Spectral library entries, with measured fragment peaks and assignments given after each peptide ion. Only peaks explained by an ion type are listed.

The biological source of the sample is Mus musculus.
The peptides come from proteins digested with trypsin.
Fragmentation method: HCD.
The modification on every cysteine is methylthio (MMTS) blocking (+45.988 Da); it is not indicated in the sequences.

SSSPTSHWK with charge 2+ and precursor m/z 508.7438
<peaks>
• 147.08 — 17 = a2
• 147.11 — 13 = y1
• 157.06 — 18 = b2-18
• 175.07 — 20 = b2
• 244.09 — 32 = b3-18
• 333.19 — 17 = y2
• 369.19 — 8 = y6-18^2
• 378.20 — 79 = y6^2
• 412.71 — 53 = y7-18^2
• 421.71 — 53 = y7^2
• 470.25 — 8 = y3
• 557.28 — 13 = y4
• 609.28 — 9 = internal-PTSHW
• 658.33 — 24 = y5
• 737.37 — 8 = y6-18
• 755.38 — 100 = y6
• 842.42 — 42 = y7
</peaks>
Match probability: 99%

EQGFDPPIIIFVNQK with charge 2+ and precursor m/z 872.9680
<peaks>
• 120.08 — 22 = Imm-F
• 129.10 — 6 = y1-18
• 177.10 — 5 = internal-GF-28
• 205.10 — 4 = internal-GF
• 240.10 — 35 = b2-18
• 241.08 — 5 = b2-17
• 258.11 — 12 = b2
• 297.12 — 28 = b3-18
• 308.20 — 12 = internal-PPI
• 320.12 — 12 = internal-GFD
• 389.21 — 11 = y3
• 421.28 — 10 = internal-PPII
• 444.19 — 4 = b4-18
• 488.28 — 4 = y4
• 534.37 — 11 = internal-PPIII
• 559.21 — 4 = b5-18
• 584.86 — 51 = y10^2
• 635.35 — 15 = y5
• 681.43 — 5 = internal-PPIIIF
• 748.43 — 15 = y6
• 861.52 — 15 = y7
• 1071.66 — 16 = y9
• 1168.71 — 100 = y10
• 1283.74 — 19 = y11
• 1487.83 — 9 = y13
</peaks>
Match probability: 99%

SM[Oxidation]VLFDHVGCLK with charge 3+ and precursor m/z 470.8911
<peaks>
• 147.11 — 75 = y1
• 171.08 — 65 = b2-64
• 235.07 — 76 = b2
• 260.20 — 34 = y2
• 351.67 — 40 = y6^2
• 449.56 — 55 = prec-64^3
• 466.22 — 74 = y4
• 482.72 — 75 = y8^2
• 539.26 — 74 = y9^2
• 565.28 — 53 = y5
• 588.80 — 48 = y10^2
• 702.34 — 42 = y6
• 817.37 — 48 = y7
• 964.44 — 100 = y8
</peaks>
Match probability: 99%

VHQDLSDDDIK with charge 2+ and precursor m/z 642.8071
<peaks>
• 147.11 — 29 = y1
• 209.14 — 20 = a2
• 237.13 — 100 = b2
• 260.20 — 40 = y2
• 365.19 — 18 = b3
• 490.25 — 10 = y4
• 593.27 — 68 = y10^2
• 634.30 — 11 = prec-17^2
• 692.31 — 14 = y6
• 805.39 — 13 = y7
• 920.42 — 35 = y8
• 1025.42 — 34 = b9
• 1030.47 — 20 = y9-18
• 1031.45 — 49 = y9-17
• 1048.48 — 68 = y9
</peaks>
Match probability: 99%